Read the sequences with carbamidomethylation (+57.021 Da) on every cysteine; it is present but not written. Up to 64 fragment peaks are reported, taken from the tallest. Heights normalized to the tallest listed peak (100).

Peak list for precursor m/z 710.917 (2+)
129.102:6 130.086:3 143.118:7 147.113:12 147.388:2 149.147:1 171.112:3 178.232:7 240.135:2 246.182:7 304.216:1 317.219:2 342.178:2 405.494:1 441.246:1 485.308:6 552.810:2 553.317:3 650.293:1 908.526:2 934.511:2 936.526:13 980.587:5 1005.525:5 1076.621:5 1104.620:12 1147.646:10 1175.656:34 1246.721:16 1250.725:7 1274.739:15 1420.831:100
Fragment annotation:
| m/z | ion |
|---|---|
| 147.113 | y1+ |
| 246.182 | y2+ |
| 317.219 | y3+ |
| 485.308 | y5+ |
| 980.587 | y9+ |
| 1250.725 | y12+ |
| 171.112 | b2+ |
| 342.178 | b4+ |
| 441.246 | b5+ |
| 936.526 | b9+ |
| 1104.620 | b11+ |
| 552.810 | b11++ |
| 1175.656 | b12+ |
| 129.102 | y1-H2O+ |
| 130.086 | y1-NH3+ |
| 143.118 | a2+ |
| 1076.621 | a11+ |
| 1420.831 | precursor+ |
| 240.135 | internal PAA |
Candidates:
1. AVGNVLRPEPAAVK, probability 99%
PTMs: none
Chemical formula: C63H109N19O18
Monoisotopic mass: 1419.8198 Da
Intensity explained: 77%
Precursor neutral mass: 1419.819 Da

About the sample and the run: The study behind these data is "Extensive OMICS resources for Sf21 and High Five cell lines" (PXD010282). The study covers Spodoptera frugiperda and Trichoplusia ni. Recorded for this sample: strain: High Five; material: cells; extract: tryptic peptides, high pH reversed-phase prefractionated; method: MaxQuant Andromeda peak list, HCD FTMS. The proteins had been digested by trypsin. Charge deconvolution was applied to those fragments whose charge was readable.